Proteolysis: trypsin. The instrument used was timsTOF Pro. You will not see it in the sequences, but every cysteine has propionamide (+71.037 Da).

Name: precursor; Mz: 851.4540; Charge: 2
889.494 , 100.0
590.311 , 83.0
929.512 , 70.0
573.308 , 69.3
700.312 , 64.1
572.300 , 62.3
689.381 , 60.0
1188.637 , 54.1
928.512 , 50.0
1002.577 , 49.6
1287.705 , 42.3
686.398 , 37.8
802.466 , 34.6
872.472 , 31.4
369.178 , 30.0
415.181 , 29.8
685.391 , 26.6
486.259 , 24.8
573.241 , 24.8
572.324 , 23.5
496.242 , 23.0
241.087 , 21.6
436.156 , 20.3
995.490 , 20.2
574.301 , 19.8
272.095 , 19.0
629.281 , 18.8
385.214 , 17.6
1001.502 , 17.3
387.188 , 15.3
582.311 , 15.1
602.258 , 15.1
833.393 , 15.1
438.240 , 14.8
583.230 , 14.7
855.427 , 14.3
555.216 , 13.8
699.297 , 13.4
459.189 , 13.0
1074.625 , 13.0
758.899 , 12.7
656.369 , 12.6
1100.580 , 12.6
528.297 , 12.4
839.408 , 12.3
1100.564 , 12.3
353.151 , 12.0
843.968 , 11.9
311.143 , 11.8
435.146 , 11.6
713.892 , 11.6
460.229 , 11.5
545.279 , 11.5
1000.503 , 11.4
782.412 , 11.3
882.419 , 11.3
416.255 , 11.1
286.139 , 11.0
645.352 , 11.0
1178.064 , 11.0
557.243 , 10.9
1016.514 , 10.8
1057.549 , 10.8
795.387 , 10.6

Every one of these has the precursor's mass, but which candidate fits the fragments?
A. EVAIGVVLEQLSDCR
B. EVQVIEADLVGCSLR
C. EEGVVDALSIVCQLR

C

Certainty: 99%
Annotated peaks: {"y3 +QLR": 416.255, "y4 +C": 590.311, "y5 +V": 689.381, "y6 +I": 802.466, "y7 +S": 889.494, "y8 +L": 1002.577, "y10 +DA": 1188.637, "y11 +V": 1287.705, "b4": 415.181, "b6 +VD": 629.281, "b7 +A": 700.312, "y4-H2O": 572.300, "y7-NH3": 872.472, "y9-H2O++": 528.297, "y12-NH3++": 685.391, "y13-NH3++": 713.892, "b5-H2O": 496.242, "b8-H2O": 795.387, "b9-H2O": 882.419, "b10-H2O": 995.490, "a4": 387.188, "internal EGV": 286.139}